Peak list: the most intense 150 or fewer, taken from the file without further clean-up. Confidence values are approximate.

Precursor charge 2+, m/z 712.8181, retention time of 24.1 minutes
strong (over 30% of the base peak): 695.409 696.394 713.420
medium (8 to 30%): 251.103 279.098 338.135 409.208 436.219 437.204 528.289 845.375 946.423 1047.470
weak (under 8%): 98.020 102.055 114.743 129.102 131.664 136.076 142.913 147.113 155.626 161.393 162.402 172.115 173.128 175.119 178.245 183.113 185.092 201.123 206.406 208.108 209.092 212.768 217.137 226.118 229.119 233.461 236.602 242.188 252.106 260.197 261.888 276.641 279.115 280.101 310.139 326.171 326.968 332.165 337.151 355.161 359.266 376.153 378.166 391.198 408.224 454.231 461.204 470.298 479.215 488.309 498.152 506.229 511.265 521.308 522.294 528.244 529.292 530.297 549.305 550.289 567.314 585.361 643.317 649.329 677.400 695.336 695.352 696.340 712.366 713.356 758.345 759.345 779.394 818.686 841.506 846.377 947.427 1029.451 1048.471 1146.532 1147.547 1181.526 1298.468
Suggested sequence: DYVTTSDDPQQR, 99%
Modifications: none
Error: +0.1 ppm
Share of listed intensity explained: 28%
Cleavages seen: 8 of 11
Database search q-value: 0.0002
Neutral mass: 1423.622 Da
Stretches of unproven order: D1-Y2, P9-Q11
Peaks accounted for: 136.076 imm. Y, 175.119 y1+, 251.103 a2+, 252.106 a2+ 13C, 279.098 b2+, 280.101 b2+ 13C, 378.166 b3+, 461.204 b4-H2O+, 479.215 b4+, 511.265 y4-NH3+, 528.289 y4+, 529.292 y4+ 13C, 530.297 y4+ 13C2, 643.317 y5+, 758.345 y6+, 759.345 y6+ 13C, 845.375 y7+, 846.377 y7+ 13C, 946.423 y8+, 947.427 y8+ 13C, 1029.451 y9-H2O+, 1047.470 y9+, 1048.471 y9+ 13C, 1146.532 y10+

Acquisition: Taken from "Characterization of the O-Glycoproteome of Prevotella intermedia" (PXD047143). This sample is of Prevotella intermedia ATCC 25611 = DSM 20706 origin. The protein sample was treated with trypsin for digestion. Setup: Orbitrap Fusion Lumos, HCD.